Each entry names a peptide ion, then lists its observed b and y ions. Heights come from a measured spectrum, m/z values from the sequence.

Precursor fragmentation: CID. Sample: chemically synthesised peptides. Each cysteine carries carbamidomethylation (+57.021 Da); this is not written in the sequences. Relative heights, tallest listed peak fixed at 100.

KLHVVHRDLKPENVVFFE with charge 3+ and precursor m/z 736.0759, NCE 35
(956.55; 100) b16++,(883.02; 75) b15++,(883.42; 75) y7
(726.93; 44) b12++,(662.40; 33) b11++,(1030.08; 29) b17++
(983.02; 20) y16++,(1039.56; 18) y17++,(295.13; 17) y2
(613.88; 14) b10++,(833.48; 11) b14++,(980.47; 9) y8
(493.29; 8) b8++,(714.44; 8) b6,(442.20; 7) y3
(914.49; 6) y15++,(541.27; 5) y4,(815.42; 5) y13++
(985.57; 4) b8,(1098.65; 3) b9,(870.54; 3) b7
(864.96; 3) y14++,(640.33; 3) y5,(611.33; 2) y10++
(668.84; 2) y11++,(783.95; 2) b13++,(754.38; 2) y6
(577.38; 2) b5,(1226.75; 2) b10,(242.19; 2) b2
(379.25; 1) b3,(478.31; 1) b4,(1221.65; 1) y10
(435.77; 1) b7++,(1108.57; 1) y9,(1323.80; 1) b11
(239.66; 1) b4++,(1336.68; 1) y11,(1452.84; 1) b12
(289.19; 1) b5++

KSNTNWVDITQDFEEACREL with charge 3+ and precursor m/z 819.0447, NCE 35
(1097.99; 100) b18++,(1162.52; 86) b19++,(775.37; 62) b13++
(701.83; 58) b12++,(939.93; 46) b16++,(1019.94; 34) b17++
(577.28; 32) y4,(777.36; 30) y6,(648.31; 28) y5
(904.41; 23) b15++,(417.25; 21) y3,(906.40; 17) y7
(1058.53; 17) b9,(830.42; 13) b7,(644.32; 12) b11++
(839.89; 11) b14++,(945.44; 10) b8,(580.29; 10) b10++
(731.35; 10) b6,(699.30; 9) y11++,(1168.49; 9) y9
(1053.47; 8) y8,(529.77; 6) b9++,(755.85; 5) y12++
(1159.57; 5) b10,(527.24; 4) y8++,(955.93; 4) y15++
(862.89; 4) y14++,(1296.55; 4) y10,(545.27; 3) b5
(1287.63; 3) b11,(473.22; 3) b8++,(1402.66; 2) b12
(1397.60; 2) y11,(261.14; 2) y2,(1063.48; 2) y17++
(1012.95; 2) y16++,(330.18; 1) b3,(431.22; 1) b4
(1510.68; 1) y12,(1549.73; 1) b13,(289.14; 1) y4++
(1678.77; 1) b14,(389.18; 1) y6++,(1120.50; 1) y18++
(366.18; 1) b6++,(1625.71; 1) y13,(273.14; 1) b5++
(1878.85; 1) b16,(1724.78; 1) y14

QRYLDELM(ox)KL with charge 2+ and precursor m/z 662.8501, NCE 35
(1065.50; 100) b8,(676.34; 98) b5,(649.36; 88) y5
(260.20; 59) y2,(918.47; 55) b7,(561.31; 48) b4
(805.38; 40) b6,(520.32; 32) y4,(448.23; 26) b3
(407.23; 20) y3,(1040.53; 17) y8,(285.17; 10) b2
(877.47; 10) y7,(764.39; 9) y6,(403.20; 5) b6++
(459.74; 4) b7++,(1193.60; 4) b9

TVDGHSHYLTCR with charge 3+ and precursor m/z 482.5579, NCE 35
(623.28; 100) y10++,(565.76; 10) y9++,(201.12; 7) b2
(449.20; 6) b8++,(436.20; 5) y3,(549.28; 4) y4
(672.81; 3) y11++,(712.34; 3) y5,(537.25; 2) y8++
(367.66; 2) b7++,(468.72; 2) y7++,(734.32; 2) b7
(356.68; 1) y5++,(505.74; 1) b9++,(316.15; 1) b3
(425.21; 1) y6++,(556.26; 1) b10++,(936.44; 1) y7
(636.28; 1) b11++,(510.23; 1) b5,(335.15; 1) y2
(175.12; 1) y1,(849.40; 1) y6,(373.17; 1) b4
(897.38; 1) b8,(299.14; 1) b6++,(275.14; 1) y4++
(597.26; 1) b6,(1010.47; 1) b9,(168.08; 1) y2++
(218.60; 1) y3++

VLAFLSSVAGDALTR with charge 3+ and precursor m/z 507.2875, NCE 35
(632.34; 100) y6,(445.24; 51) y9++,(703.37; 43) y7
(654.35; 31) y13++,(389.25; 28) y3,(352.19; 21) y7++
(460.29; 20) y4,(575.31; 19) y5,(817.48; 19) b8
(544.35; 18) b5,(276.17; 14) y2,(545.30; 11) y11++
(631.38; 10) b6,(718.41; 9) b7,(284.20; 9) b3
(316.67; 8) y6++,(401.72; 8) y8++,(213.16; 7) b2
(431.27; 7) b4,(288.16; 6) y5++,(618.83; 5) y12++
(175.12; 5) y1,(1060.57; 4) b11,(888.52; 4) b9
(1131.60; 3) b12,(802.44; 2) y8,(889.47; 2) y9
(945.54; 2) b10,(195.13; 1) y3++,(1244.69; 1) b13
(976.51; 1) y10

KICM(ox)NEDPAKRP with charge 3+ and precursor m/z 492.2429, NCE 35
(471.30; 100) y4,(284.68; 84) y5++,(673.81; 30) y11++
(342.20; 25) y6++,(568.36; 23) y5,(907.36; 21) b7
(617.27; 20) y10++,(400.27; 11) y3,(792.34; 9) b6
(454.19; 9) b7++,(680.33; 6) b11++,(663.30; 5) b5
(683.38; 5) y6,(236.16; 5) y4++,(463.74; 3) y8++
(272.17; 3) y2,(396.67; 3) b6++,(402.22; 3) b3
(549.25; 2) b4,(537.26; 2) y9++,(538.23; 2) b9++
(242.19; 1) b2,(602.28; 1) b10++,(332.15; 1) b5++
(812.43; 1) y7,(406.72; 1) y7++,(926.47; 1) y8
(1075.45; 1) b9

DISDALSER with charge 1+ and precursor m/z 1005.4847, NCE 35
(575.31; 100) y5,(890.46; 99) y8,(502.21; 5) b5
(690.34; 4) y6,(777.37; 3) y7,(615.30; 2) b6
(504.28; 2) y4,(391.19; 1) y3,(702.33; 1) b7
(431.18; 1) b4,(831.37; 1) b8,(304.16; 1) y2
(316.15; 1) b3

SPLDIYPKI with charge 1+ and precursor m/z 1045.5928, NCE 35
(689.35; 100) b6,(520.31; 47) y4,(633.40; 39) y5
(526.29; 39) b5,(357.25; 28) y3,(413.20; 27) b4
(914.50; 27) b8,(748.42; 24) y6,(861.51; 12) y7
(958.56; 4) y8,(786.40; 4) b7,(298.18; 2) b3

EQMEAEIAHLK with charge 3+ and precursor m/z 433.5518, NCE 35
(521.27; 100) y9++,(455.75; 59) y8++,(391.23; 43) y7++
(355.71; 13) y6++,(291.19; 6) y5++,(468.29; 3) y4
(199.13; 2) y3++,(581.38; 2) y5,(576.77; 2) b10++
(397.26; 2) y3,(234.65; 1) y4++,(260.20; 1) y2
(389.15; 1) b3,(781.46; 1) y7,(147.11; 1) y1
(518.19; 1) b4,(718.27; 1) b6,(258.11; 1) b2
(589.23; 1) b5,(585.30; 1) y10++,(520.23; 1) b9++
(710.42; 1) y6,(910.50; 1) y8,(831.36; 1) b7

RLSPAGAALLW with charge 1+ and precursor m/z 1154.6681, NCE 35
(950.58; 100) b10,(837.49; 36) b9,(724.41; 15) b8
(653.37; 10) b7,(798.45; 9) y8,(582.34; 8) b6
(525.31; 7) b5,(885.48; 6) y9,(357.22; 3) b3
(454.28; 2) b4,(998.57; 1) y10,(573.34; 1) y5
(502.30; 1) y4,(431.27; 1) y3,(630.36; 1) y6
(701.40; 1) y7